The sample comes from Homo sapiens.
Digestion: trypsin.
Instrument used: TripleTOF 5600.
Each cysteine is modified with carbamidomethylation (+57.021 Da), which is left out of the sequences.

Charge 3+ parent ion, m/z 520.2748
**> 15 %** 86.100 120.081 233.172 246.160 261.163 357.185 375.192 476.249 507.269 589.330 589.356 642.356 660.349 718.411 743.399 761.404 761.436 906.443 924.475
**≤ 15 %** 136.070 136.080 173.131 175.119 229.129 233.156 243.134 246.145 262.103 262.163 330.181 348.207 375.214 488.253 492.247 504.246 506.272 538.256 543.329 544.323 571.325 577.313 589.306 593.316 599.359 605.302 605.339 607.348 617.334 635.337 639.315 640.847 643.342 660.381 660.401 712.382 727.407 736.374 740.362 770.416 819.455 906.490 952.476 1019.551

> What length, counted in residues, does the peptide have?
Peptide length = 14 residues.

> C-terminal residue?
It is arginine (R).

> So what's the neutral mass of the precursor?
Neutral mass: 1557.803 Da; formula: (m/z − 1.00728) × 3.

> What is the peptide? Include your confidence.
FLSSSLYTALTEAR
Probability correct: 99%

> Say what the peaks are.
[(476.249, "y4"), (589.330, "y5"), (120.081, "imm F"), (761.404, "y7"), (246.160, "y2"), (924.475, "y8"), (642.356, "y6-H2O"), (375.192, "y3"), (743.399, "y7-H2O"), (357.185, "y3-H2O"), (261.163, "b2"), (607.348, "a6"), (635.337, "b6"), (952.476, "b9-H2O"), (1019.551, "y9-H2O"), (175.119, "y1"), (571.325, "y5-H2O"), (643.342, "y6-NH3"), (504.246, "b5-H2O"), (262.103, "internal-SSS"), (229.129, "y2-NH3"), (617.334, "b6-H2O"), (330.181, "b3-H2O")]

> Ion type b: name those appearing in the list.
b2 and b6.

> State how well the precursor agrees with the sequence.
Taking 520.2752 as the calculated m/z, the error equals -0.8 ppm.

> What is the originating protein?
Alpha-mannosidase 2 (MAN2A1, Q16706), residues 547 to 560.